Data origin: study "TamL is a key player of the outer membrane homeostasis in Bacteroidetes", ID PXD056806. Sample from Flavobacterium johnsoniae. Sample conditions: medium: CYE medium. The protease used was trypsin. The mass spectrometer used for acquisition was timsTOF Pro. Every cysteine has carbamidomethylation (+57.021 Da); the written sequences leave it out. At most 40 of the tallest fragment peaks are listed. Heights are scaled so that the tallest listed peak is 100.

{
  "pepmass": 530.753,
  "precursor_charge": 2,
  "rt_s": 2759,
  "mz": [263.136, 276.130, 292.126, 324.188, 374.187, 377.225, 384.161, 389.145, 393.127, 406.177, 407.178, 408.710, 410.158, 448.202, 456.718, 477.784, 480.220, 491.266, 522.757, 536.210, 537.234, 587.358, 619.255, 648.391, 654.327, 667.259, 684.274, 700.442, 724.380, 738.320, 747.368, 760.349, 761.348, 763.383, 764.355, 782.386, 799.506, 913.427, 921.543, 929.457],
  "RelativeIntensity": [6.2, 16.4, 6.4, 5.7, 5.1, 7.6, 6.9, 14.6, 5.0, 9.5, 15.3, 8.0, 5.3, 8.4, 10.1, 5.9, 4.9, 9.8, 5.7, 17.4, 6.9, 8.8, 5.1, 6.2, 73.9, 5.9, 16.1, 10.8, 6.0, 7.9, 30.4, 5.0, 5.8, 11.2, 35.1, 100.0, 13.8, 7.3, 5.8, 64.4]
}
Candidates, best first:
1) MFQYNMVK, 0.99
Modified residues: none; Calculated mass: 1059.4882 Da; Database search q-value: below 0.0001; Protein: Phosphate acetyltransferase (SAMN05444388_10446, A0A1M5M4L0); Species: Flavobacterium johnsoniae; Measured neutral mass: 1059.491 Da; Residues whose order the peaks leave open: M6-K8
Peak labels: 377.225 y3, 491.266 y4, 654.327 y5, 782.386 y6, 929.457 y7, 407.178 b3, 684.274 b5, 456.718 y7-NH3 2+, 667.259 b5-NH3